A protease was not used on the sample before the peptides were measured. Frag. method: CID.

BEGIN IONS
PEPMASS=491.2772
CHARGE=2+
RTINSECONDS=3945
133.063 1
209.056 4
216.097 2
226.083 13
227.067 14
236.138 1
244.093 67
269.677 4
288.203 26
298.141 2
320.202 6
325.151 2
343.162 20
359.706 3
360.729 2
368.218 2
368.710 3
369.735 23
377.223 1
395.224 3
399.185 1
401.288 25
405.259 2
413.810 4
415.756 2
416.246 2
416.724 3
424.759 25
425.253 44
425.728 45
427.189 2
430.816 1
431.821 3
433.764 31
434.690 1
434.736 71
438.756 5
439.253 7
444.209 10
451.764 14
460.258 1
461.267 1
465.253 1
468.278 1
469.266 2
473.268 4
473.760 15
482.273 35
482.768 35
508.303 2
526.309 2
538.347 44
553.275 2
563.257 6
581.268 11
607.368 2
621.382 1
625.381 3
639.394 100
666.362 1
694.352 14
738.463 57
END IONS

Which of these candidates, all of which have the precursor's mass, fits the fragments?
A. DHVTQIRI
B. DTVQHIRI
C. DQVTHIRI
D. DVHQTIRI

C - DQVTHIRI.

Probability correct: 99%
Matched peaks:
a2: 216.097
b2-H2O: 226.083
b2-NH3: 227.067
b2: 244.093
y4(2+): 269.677
y2: 288.203
y5(2+): 320.202
b3-H2O: 325.151
b3: 343.162
y6-H2O(2+): 360.729
y6(2+): 369.735
y3: 401.288
b7-H2O(2+): 416.724
y7-H2O(2+): 424.759
y7-NH3(2+): 425.253
b7(2+): 425.728
y7(2+): 433.764
b4: 444.209
parent-H2O(2+): 482.273
parent-NH3(2+): 482.768
THIR internal: 508.303
y4: 538.347
a5: 553.275
b5-H2O: 563.257
b5: 581.268
y5-H2O: 621.382
y5: 639.394
a6: 666.362
b6: 694.352
y6: 738.463